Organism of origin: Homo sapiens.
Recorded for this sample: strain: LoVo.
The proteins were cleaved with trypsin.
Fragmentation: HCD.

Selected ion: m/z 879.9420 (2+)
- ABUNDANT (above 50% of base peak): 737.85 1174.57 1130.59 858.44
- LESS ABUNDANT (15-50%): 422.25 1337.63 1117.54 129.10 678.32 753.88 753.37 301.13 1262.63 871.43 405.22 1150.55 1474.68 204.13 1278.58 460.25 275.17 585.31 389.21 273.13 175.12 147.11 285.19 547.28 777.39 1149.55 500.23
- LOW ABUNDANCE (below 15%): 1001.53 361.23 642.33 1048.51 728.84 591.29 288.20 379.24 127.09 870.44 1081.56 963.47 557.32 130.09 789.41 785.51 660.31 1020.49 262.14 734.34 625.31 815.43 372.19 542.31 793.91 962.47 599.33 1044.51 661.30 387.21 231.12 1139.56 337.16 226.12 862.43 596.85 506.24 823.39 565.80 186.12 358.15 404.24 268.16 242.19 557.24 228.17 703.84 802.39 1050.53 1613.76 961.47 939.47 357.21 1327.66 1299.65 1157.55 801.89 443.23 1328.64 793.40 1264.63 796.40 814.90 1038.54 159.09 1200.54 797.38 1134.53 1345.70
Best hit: [Carbamyl]-LKHYGPGWVSMANAGK
Est. probability: 99%
Next best: none
Mods: carbamylation on the N-terminus
Formula: C79H119N23O21S
Matched intensity: 57%
Backbone bonds with an ion: 15 of 15
Precursor neutral mass: 1757.869 Da
Residues whose order the peaks leave open: none
Assignments:
- 129.10: a1
- 130.09: y1-NH3
- 147.11: y1
- 159.09: imm(W)
- 186.12: y2-H2O
- 204.13: y2
- 268.16: b2-NH3
- 273.13: internal-HY-CO
- 275.17: y3
- 285.19: b2
- 301.13: internal-HY
- 358.15: internal-HYG
- 372.19: y4-NH3
- 389.21: y4
- 404.24: b3-H2O
- 405.22: b3-NH3
- 422.25: b3
- 443.23: y5-NH3
- 460.25: y5
- 557.32: a4
- 585.31: b4
- 591.29: y6
- 625.31: b5-NH3
- 642.33: b5
- 660.31: y7-H2O
- 661.30: y7-NH3
- 678.32: y7
- 728.84: y14-H2O++
- 734.34: b13-NH3++
- 737.85: y14++
- 777.39: y8
- 801.89: y15++
- 802.39: y15++ iso1
- 871.43: parent-NH3++
- 963.47: y9
- 1020.49: y10
- 1081.56: b9
- 1117.54: y11
- 1157.55: y12-NH3
- 1174.57: y12
- 1337.63: y13
- 1474.68: y14